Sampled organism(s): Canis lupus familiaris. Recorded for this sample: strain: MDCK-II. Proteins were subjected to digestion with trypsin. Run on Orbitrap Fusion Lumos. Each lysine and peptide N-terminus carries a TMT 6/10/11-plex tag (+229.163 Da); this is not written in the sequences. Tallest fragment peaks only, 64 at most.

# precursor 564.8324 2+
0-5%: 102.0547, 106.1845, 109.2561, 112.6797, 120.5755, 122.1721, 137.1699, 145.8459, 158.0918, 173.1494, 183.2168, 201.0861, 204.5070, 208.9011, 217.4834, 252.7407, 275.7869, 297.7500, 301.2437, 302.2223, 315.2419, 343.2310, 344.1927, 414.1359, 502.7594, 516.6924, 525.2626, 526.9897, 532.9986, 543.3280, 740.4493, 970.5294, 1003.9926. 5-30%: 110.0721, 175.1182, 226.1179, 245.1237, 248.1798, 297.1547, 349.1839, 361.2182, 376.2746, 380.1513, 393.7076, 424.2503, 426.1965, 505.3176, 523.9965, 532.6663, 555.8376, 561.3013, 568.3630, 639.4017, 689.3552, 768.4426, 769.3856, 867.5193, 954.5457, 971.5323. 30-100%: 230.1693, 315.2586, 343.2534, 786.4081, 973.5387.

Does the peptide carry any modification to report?
No.

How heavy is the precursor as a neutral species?
That works out to 1127.650 Da: (m/z − 1.00728) × 2.

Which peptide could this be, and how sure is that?
LPQAEVSR
How sure: confident

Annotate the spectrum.
786.4081: y7, 230.1693: cleaved tag, 343.2534: b1, 315.2586: a1, 768.4426: b5, 175.1182: y1, 568.3630: b3, 361.2182: y3, 639.4017: b4, 226.1179: int(PQ), 426.1965: int(PQAE), 769.3856: y7-NH3, 867.5193: b6, 954.5457: b7, 297.1547: int(PQA), 689.3552: y6, 245.1237: y2-NH3, 561.3013: y5, 393.7076: y7^2, 740.4493: a5, 158.0918: y1-NH3, 344.1927: y3-NH3, 525.2626: int(PQAEV), 201.0861: int(AE), 102.0547: immonium E